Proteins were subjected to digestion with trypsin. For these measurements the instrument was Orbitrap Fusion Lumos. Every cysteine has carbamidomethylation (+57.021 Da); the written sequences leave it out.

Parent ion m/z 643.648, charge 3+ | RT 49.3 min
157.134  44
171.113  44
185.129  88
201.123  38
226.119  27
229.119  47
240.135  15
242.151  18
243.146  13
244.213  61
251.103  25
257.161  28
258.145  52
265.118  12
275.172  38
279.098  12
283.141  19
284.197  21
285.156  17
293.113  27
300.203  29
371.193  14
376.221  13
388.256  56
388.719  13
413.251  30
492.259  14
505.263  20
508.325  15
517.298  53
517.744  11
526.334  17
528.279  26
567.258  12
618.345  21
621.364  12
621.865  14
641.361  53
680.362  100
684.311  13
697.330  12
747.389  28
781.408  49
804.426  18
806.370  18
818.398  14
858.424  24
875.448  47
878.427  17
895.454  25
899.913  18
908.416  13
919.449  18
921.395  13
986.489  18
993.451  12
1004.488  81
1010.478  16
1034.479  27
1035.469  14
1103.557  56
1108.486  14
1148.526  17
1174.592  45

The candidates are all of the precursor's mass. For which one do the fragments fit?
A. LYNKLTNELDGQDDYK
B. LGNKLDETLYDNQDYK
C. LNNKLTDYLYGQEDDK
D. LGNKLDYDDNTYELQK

D, which is LGNKLDYDDNTYELQK. Match counts for b and y ions: 1 for A, 6 for B, 1 for C and 18 for D.

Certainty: very strong
Peak labels: 171.113 -> b2, 201.123 -> internal-LD-CO, 229.119 -> internal-LD, 242.151 -> internal-LQ, 243.146 -> internal-NK, 251.103 -> internal-DY-CO, 257.161 -> a3, 258.145 -> y2-NH3, 265.118 -> internal-TY, 275.172 -> y2, 279.098 -> internal-DY, 285.156 -> b3, 293.113 -> internal-YE, 371.193 -> internal-ELQ, 388.256 -> y3, 413.251 -> b4, 508.325 -> b5-H2O, 517.298 -> y4, 517.744 -> b9²⁺, 526.334 -> b5, 641.361 -> b6, 680.362 -> y5, 781.408 -> y6, 804.426 -> b7, 878.427 -> y7-NH3, 895.454 -> y7, 899.913 -> y15-NH3²⁺, 908.416 -> y15²⁺, 919.449 -> b8, 993.451 -> y8-NH3, 1010.478 -> y8, 1034.479 -> b9, 1108.486 -> y9-NH3, 1148.526 -> b10
Likely co-fragmented peptide: IAVEQELEQTK, 2+, precursor 644.34. Ions: 185.129 -> b2, 284.197 -> b3, 376.221 -> y3, 505.263 -> y4, 618.345 -> y5, 747.389 -> y6, 875.448 -> y7, 1004.488 -> y8, 1103.557 -> y9, 1174.592 -> y10